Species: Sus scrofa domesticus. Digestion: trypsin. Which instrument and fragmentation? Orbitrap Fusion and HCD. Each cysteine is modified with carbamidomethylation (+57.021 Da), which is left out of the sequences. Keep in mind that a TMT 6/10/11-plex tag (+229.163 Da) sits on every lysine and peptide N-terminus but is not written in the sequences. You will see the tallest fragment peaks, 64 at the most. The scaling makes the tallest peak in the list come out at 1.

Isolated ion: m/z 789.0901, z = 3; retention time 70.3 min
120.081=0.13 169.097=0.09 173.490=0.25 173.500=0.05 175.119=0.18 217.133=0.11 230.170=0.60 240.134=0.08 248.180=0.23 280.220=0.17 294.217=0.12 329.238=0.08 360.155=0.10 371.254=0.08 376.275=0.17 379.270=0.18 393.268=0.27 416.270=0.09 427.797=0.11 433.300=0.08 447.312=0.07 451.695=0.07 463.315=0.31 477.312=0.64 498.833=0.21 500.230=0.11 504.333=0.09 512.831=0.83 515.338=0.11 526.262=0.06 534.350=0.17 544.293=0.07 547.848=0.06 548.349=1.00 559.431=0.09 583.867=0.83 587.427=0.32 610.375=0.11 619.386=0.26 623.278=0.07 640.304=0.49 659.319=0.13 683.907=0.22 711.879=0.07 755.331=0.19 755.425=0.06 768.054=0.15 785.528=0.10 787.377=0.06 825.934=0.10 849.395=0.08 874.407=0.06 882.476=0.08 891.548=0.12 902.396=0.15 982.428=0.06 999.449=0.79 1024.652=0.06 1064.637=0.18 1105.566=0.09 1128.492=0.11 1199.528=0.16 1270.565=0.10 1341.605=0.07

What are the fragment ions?
- 175.119: y1 +R
- 526.262: y4 +STY
- 640.304: y5 +N
- 755.331: y6 +D
- 902.396: y7 +F
- 999.449: y8 +P
- 500.230: y8++
- 1128.492: y9 +E
- 1199.528: y10 +A
- 1270.565: y11 +A
- 1341.605: y12 +A
- 587.427: b1 +K
- 294.217: b1++
- 785.528: b3 +PT
- 393.268: b3++
- 477.312: b5++ +PA
- 1024.652: b6 +A
- 512.831: b6++
- 548.349: b7++ +A
- 583.867: b8++ +A
- 619.386: b9++ +A
- 683.907: b10++ +E
- 623.278: y5-NH3
- 982.428: y8-NH3
- 610.375: b9-H2O++
- 559.431: a1
- 169.097: PA internal
- 240.134: PAA internal
- 360.155: PFD internal
- 120.081: imm F
- 230.170: intact tag

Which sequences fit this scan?
KPTPAAAAAEPFDNSTYR
How sure: high

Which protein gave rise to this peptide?
NADH dehydrogenase [ubiquinone] flavoprotein 3, mitochondrial (A0A480TFA5), residues 82 to 99.

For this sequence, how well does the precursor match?
m/z calculated: 789.0899. Resulting error: +0.2 ppm.

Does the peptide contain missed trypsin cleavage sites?
No, none.

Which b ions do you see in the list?
b1, b3, b5, b6, b7, b8, b9 and b10.